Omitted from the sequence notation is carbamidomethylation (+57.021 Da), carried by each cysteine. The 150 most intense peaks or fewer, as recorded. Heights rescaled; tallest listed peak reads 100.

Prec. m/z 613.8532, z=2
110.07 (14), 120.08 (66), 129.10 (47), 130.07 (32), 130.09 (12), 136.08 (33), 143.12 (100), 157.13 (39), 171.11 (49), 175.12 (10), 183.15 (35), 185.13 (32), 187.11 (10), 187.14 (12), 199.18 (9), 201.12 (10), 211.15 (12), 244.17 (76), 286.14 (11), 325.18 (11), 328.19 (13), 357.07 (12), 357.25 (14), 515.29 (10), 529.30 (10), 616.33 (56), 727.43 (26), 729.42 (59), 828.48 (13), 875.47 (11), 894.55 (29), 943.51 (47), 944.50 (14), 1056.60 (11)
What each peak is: 244.17 = y2 | 357.25 = y3 | 529.30 = y5 | 616.33 = y6 | 729.42 = y7 | 828.48 = y8 | 943.51 = y9 | 1056.60 = y10 | 171.11 = b2 | 129.10 = y1-18 | 130.09 = y1-17 | 143.12 = a2 | 183.15 = int(LP-28) | 201.12 = int(LS) | 211.15 = int(LP) | 286.14 = int(GDL) | 328.19 = int(LDV)
Plausible peptides:
  GILDVLSGDLPK (confidence 99%)
Modifications: none
Error: +0.0 ppm
Matched intensity: 61%
Backbone bonds with an ion: 8 of 11
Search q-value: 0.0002
Measured neutral mass: 1225.692 Da
Order taken from the database: G1-I2, G8-D9, P11-K12

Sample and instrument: The sample was digested using trypsin. Acquired on Q Exactive.